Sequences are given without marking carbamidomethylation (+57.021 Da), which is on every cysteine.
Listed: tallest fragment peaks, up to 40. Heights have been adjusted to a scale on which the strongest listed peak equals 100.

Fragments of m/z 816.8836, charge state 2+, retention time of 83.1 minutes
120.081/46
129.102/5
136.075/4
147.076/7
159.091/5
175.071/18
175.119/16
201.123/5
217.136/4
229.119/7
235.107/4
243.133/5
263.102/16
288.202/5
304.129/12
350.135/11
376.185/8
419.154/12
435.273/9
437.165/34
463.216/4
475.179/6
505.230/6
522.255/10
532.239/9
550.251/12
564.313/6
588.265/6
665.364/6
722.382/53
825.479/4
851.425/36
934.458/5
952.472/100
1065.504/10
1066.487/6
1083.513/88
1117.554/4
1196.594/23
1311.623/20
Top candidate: SSFDLMTEGTEFLR (0.99)
Modified residues: none; Molecular formula: C71H109N17O25S; Mass error: +1.5 ppm; Backbone bonds with an ion: 12 of 13; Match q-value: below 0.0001
Assignments: {"120.081": "immonium F", "147.076": "a2", "175.071": "b2", "175.119": "y1", "201.123": "internal-DL-CO", "229.119": "internal-DL", "235.107": "internal-SF", "263.102": "internal-FD", "288.202": "y2", "304.129": "b3-H2O", "350.135": "internal-SFD", "376.185": "internal-FDL", "419.154": "b4-H2O", "435.273": "y3", "437.165": "b4", "463.216": "internal-SFDL", "522.255": "a5", "532.239": "b5-H2O", "550.251": "b5", "564.313": "y4", "665.364": "y5", "722.382": "y6", "851.425": "y7", "934.458": "y8-H2O", "952.472": "y8", "1065.504": "y9-H2O", "1066.487": "y9-NH3", "1083.513": "y9", "1196.594": "y10", "1311.623": "y11"}

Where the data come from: In terms of species, the sample is from Nasonia vitripennis. Protease for the digest: trypsin. The mass spectrometer was Q Exactive HF.